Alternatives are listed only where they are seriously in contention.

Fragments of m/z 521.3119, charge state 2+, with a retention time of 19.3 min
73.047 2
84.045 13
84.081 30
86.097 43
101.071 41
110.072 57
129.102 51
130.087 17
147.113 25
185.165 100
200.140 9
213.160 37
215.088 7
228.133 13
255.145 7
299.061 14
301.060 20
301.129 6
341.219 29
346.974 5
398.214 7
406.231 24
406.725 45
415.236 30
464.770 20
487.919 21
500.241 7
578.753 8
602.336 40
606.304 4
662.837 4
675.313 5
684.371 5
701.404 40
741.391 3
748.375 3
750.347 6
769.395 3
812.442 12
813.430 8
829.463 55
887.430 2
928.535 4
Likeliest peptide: LVQVNGQRK
Match confidence: firm
Elemental formula: C44H80N16O13 | Theoretical neutral mass: 1040.6091 Da | Precursor mass error: +0.2 ppm | Matched intensity: 74% | Cleavages seen: 5 of 8 | Neutral mass: 1040.609 Da | Residues the ladder does not order: N5-R8
Fragment ions:
imm. Q-NH3 84.045
imm. K-NH3 84.081
imm. L/I 86.097
imm. Q 101.071
y1-H2O 129.102
y1-NH3 130.087
y1 147.113
a2 185.165
int VQ-CO 200.140
b2 213.160
int VQ 228.133
b3 341.219
y7-NH3 2+ 406.725
y7 2+ 415.236
y8 2+ 464.770
y5 602.336
y6 701.404
y7-NH3 812.442
y7 829.463
y8 928.535

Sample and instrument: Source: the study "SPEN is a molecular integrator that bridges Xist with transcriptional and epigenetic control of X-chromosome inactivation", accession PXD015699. The sample was sourced from Mus musculus. The sample: material: nuclear extract; extract: GFP-trap immunoprecipitate. For digestion, trypsin was used. Measured on Q Exactive HF-X (HCD).